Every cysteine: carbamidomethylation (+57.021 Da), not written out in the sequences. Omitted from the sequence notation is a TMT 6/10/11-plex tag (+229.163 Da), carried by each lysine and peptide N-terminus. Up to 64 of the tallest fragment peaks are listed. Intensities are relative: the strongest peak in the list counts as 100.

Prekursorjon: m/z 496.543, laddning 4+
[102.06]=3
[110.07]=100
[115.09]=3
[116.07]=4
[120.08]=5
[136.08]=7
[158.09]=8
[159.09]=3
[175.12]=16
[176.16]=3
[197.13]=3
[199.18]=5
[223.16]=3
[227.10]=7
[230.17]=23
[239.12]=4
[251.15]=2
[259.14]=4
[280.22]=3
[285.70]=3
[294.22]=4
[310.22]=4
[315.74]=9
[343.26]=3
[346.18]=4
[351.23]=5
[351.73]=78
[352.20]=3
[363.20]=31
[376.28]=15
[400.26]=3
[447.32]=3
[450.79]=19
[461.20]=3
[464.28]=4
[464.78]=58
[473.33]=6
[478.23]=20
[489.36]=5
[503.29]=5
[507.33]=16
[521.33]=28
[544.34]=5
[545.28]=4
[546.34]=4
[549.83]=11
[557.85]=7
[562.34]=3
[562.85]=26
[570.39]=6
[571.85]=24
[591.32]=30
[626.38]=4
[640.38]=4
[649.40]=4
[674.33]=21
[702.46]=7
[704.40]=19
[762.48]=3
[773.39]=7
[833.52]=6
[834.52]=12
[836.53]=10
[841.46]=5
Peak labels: 102.06: imm E, 110.07: imm H, 158.09: y1-17, 175.12: y1, 223.16: int. HL-28, 227.10: int. PE, 230.17: tag ion, 239.12: int. TH, 251.15: int. HL, 259.14: y2-17, 294.22: b1^2, 346.18: y3-17, 351.73: b2^2, 352.20: int. ITH, 363.20: y3, 400.26: b3^2, 461.20: y4-17, 464.78: b4^2, 478.23: y4, 521.33: b5^2, 562.85: b6-18^2, 571.85: b6^2, 591.32: y5, 640.38: b7^2, 702.46: b2, 704.40: y6, 841.46: y7
Proposed sequence: KDPEITHLIDSTR - 0.99
Formula: C81[13C]8H149N21[15N]2O27
Calculated mass: 1982.1202 Da
Backbone bonds with an ion: 11 of 12
From protein: Carboxypeptidase M (Cpm, Q80V42)
Order not fixed by the main ion series: S11-T12

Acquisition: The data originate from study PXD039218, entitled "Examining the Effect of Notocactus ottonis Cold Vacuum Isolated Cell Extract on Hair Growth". The protease used was trypsin. These are HCD spectra acquired on Q Exactive.